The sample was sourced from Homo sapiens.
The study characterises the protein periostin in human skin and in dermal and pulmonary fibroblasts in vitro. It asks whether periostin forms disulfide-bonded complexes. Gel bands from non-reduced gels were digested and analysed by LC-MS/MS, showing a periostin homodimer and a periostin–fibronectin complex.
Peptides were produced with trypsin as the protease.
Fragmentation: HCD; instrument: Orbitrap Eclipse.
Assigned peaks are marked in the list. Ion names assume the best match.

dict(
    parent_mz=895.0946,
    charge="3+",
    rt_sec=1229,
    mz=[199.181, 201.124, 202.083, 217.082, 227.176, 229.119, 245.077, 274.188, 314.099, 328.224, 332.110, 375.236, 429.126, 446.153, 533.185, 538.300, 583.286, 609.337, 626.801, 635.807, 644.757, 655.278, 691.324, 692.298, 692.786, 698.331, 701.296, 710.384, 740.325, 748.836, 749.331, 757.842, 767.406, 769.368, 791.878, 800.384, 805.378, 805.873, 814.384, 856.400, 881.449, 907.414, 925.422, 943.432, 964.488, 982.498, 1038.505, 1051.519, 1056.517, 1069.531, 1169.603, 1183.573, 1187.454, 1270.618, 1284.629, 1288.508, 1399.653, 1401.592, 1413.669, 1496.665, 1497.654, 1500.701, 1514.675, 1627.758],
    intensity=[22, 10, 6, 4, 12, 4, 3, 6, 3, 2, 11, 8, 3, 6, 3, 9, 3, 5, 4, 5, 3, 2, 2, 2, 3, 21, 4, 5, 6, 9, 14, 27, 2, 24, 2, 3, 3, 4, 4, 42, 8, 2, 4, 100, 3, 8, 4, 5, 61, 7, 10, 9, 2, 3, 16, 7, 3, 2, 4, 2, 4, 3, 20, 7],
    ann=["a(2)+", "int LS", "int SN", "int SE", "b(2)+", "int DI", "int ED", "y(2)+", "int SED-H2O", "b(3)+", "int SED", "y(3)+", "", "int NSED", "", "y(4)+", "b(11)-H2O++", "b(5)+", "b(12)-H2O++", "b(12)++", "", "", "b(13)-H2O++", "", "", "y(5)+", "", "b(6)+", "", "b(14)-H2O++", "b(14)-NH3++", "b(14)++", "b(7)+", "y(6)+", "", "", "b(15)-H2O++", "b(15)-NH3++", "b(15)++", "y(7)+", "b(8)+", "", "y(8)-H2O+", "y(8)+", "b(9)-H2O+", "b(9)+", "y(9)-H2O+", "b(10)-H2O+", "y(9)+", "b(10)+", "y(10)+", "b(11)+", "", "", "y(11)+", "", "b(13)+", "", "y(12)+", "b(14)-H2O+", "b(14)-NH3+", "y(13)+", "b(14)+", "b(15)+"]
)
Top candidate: LLTSH[Carbamidomethyl]TGNTSNSEDILSSAC[Carbamidomethyl]YTVR
How sure: leaning
Observed mass: 2682.262 Da